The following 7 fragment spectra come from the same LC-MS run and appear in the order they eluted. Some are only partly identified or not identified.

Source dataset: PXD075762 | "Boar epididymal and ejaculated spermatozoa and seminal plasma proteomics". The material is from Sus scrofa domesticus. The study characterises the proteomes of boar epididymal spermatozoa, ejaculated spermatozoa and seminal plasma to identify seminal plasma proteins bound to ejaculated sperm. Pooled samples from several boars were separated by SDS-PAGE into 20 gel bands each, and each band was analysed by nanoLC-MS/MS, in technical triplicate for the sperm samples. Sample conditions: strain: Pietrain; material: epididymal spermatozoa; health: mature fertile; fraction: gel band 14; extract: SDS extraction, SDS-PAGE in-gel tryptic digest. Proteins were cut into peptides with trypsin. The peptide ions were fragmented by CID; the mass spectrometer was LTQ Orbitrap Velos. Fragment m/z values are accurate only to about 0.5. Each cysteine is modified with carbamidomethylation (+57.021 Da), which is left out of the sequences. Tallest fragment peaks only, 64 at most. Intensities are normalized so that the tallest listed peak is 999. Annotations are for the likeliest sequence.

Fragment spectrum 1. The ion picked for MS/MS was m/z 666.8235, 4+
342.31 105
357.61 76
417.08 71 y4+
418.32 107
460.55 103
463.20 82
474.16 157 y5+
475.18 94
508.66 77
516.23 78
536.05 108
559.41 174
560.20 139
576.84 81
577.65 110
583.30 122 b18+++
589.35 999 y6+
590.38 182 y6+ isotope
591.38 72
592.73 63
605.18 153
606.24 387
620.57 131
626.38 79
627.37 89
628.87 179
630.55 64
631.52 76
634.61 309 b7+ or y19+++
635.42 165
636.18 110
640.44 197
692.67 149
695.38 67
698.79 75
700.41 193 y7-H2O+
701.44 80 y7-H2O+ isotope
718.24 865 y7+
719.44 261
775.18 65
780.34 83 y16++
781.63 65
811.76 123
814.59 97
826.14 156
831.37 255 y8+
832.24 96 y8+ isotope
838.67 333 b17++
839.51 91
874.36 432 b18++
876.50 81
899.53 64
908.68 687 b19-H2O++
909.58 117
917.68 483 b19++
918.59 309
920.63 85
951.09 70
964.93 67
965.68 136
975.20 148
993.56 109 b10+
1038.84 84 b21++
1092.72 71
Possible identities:
1) AVVVHAGEDDLGRGGNQASLEN[Deamidated]GNAGR 0.85
2) AVVVHAGEDDLGRGGNQASLENGN[Deamidated]AGR 0.10
Localization is not certain.
Modifications: deamidation on N22
Theoretical neutral mass: 2663.2648 Da
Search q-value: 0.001
Residues the ladder does not order: A1-D10, G12-Q17, N24-R27

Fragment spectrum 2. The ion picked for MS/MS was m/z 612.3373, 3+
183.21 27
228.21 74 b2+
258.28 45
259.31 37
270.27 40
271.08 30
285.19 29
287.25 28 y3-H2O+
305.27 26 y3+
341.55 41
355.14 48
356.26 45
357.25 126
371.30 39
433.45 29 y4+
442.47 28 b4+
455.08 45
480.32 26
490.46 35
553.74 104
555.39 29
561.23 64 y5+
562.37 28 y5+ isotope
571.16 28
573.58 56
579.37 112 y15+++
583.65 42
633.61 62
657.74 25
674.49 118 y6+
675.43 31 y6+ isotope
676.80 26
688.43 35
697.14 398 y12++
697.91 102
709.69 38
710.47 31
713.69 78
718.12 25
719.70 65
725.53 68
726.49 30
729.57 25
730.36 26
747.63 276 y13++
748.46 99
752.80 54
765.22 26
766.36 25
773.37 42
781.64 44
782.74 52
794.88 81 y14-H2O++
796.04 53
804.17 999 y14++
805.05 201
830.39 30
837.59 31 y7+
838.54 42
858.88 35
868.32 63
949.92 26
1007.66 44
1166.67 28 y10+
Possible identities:
1) VKLTPEEEAYLQKSAK isolated at M+1 0.99
Modifications: none
Theoretical neutral mass: 1832.9884 Da
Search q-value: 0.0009
Protein's organism: Sus scrofa
Residues the ladder does not order: P5-E6, E7-A9, S14-K16

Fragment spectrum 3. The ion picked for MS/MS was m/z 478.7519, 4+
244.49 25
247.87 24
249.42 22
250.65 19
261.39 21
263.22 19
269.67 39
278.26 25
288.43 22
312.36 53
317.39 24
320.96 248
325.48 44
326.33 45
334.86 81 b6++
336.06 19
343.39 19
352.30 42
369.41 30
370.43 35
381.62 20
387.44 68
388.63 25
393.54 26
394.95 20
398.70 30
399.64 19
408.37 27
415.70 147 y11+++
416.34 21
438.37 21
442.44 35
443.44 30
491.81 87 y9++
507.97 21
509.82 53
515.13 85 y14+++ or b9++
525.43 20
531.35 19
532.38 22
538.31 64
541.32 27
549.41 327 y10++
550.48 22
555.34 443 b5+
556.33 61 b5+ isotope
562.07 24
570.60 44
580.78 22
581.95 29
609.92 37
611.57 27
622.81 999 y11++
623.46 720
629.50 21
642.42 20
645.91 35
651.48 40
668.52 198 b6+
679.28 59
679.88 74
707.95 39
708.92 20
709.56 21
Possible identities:
1) KIQQGLFDVHNEAN[Deamidated]GIK 0.80
2) KIQQGLFDVHN[Deamidated]EANGIK 0.15
Localization is not certain.
Protein's organism: Sus scrofa

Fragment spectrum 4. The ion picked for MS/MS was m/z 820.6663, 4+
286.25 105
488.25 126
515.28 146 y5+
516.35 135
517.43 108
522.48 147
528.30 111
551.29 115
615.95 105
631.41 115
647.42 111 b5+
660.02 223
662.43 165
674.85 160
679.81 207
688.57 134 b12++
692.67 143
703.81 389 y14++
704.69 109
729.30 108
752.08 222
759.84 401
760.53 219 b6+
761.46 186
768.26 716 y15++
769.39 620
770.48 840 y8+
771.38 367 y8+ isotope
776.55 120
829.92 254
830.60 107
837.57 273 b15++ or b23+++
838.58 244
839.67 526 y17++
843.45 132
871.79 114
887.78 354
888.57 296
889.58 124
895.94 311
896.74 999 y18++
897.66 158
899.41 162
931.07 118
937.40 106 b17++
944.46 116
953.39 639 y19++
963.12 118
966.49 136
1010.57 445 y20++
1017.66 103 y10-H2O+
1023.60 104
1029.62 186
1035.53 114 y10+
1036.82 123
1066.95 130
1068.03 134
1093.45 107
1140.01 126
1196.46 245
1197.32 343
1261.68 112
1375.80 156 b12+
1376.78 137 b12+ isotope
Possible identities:
1) KIYQNIQDGSLDLNAAESGVQHKPSAPQ[Deamidated]GGR 0.70
2) KIYQNIQDGSLDLNAAESGVQ[Deamidated]HKPSAPQGGR 0.15
3) something unlisted 0.15
Localization is not certain.

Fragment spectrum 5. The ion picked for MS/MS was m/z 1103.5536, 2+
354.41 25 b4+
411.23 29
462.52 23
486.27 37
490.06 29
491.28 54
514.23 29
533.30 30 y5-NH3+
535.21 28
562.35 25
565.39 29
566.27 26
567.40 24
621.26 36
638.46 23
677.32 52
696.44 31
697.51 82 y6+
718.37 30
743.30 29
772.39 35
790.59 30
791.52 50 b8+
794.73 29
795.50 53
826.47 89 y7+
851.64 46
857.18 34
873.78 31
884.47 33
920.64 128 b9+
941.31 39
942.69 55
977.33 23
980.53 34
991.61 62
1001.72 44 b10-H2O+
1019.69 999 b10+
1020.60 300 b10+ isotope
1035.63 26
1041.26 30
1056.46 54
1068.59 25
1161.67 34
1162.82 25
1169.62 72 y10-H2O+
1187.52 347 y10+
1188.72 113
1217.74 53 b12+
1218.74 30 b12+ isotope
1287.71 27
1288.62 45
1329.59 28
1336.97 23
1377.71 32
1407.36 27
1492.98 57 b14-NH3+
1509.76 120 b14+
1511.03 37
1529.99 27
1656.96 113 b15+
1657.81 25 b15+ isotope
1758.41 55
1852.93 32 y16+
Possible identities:
1) KGPAPLNLEVPTYEFTSDDL 0.99
Modifications: none
Theoretical neutral mass: 2205.0841 Da
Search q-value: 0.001
Residues the ladder does not order: K1-A4, P5-L8, P11-T12, T16-L20

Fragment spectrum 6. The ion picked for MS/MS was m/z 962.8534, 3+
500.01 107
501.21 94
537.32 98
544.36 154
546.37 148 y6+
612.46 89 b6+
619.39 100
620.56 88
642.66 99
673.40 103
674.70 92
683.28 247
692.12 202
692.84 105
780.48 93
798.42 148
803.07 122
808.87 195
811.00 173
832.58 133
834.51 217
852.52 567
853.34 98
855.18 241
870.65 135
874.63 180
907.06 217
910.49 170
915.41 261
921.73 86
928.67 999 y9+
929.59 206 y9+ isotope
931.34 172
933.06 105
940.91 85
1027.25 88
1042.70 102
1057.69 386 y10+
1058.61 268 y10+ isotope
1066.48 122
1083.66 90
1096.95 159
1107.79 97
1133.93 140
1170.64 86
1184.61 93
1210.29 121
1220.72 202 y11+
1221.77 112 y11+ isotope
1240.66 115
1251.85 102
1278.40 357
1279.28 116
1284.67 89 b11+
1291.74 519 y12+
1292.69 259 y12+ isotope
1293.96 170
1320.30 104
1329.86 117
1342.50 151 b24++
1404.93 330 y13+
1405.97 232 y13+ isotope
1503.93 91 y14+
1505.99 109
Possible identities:
1) VIADNVKDWN[Deamidated]KVVLAYEPVWAIGTGK 0.45
2) VIADN[Deamidated]VKDWNKVVLAYEPVWAIGTGK 0.30
3) something unlisted 0.25
Localization is not certain.

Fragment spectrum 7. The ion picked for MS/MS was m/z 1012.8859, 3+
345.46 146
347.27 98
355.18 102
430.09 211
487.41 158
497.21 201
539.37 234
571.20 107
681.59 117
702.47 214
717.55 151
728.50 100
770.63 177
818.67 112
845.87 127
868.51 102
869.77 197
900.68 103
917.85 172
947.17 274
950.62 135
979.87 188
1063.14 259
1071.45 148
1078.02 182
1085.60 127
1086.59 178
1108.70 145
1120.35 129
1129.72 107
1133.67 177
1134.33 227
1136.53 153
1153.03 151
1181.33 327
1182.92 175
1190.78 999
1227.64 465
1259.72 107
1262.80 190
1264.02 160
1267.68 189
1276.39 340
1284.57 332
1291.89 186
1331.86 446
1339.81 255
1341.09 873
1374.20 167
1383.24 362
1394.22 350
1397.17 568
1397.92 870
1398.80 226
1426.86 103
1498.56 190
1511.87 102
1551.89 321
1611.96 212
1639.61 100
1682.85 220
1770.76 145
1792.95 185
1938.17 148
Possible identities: no confident match